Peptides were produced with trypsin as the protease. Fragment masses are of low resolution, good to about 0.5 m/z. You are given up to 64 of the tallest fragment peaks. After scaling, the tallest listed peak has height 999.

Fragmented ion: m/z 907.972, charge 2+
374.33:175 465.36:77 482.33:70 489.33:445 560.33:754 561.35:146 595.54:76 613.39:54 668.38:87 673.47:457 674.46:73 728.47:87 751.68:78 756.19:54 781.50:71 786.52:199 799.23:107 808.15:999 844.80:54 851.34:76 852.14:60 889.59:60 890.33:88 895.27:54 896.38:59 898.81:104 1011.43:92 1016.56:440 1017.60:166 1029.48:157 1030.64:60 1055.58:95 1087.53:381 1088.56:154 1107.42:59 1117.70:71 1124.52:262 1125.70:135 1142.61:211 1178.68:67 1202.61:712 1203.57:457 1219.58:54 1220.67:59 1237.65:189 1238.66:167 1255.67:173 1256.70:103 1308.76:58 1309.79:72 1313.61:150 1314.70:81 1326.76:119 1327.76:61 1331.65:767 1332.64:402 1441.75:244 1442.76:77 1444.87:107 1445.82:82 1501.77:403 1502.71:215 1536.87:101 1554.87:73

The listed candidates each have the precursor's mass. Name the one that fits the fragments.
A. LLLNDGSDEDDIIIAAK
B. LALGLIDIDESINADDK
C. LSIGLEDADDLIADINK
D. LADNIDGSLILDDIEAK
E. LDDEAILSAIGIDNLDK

It's C: LSIGLEDADDLIADINK.

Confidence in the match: secure, 99%
What each peak is: y3 374.33; y4 489.33; y5 560.33; y6 673.47; y7 786.52; y9 1016.56; y10 1087.53; y11 1202.61; y12 1331.65; y13 1444.87; y14 1501.77; y14(2+) 751.68; y15(2+) 808.15; b6 613.39; b7 728.47; b10 1029.48; b11 1142.61; b12 1255.67; b13 1326.76; b14 1441.75; b15 1554.87; y12-18 1313.61; b8-18 781.50; b9-18 896.38; b10-18 1011.43; b11-18 1124.52; b12-18 1237.65; b13-18 1308.76; b15-18 1536.87; p-18(2+) 898.81; y5+i 561.35; y6+i 674.46; y9+i 1017.60; b10+i 1030.64; y10+i 1088.56; b11-18+i 1125.70; y11+i 1203.57; b12-18+i 1238.66; b12+i 1256.70; y12-18+i 1314.70; b13+i 1327.76; y12+i 1332.64; b14+i 1442.76; y13+i 1445.82; y14+i 1502.71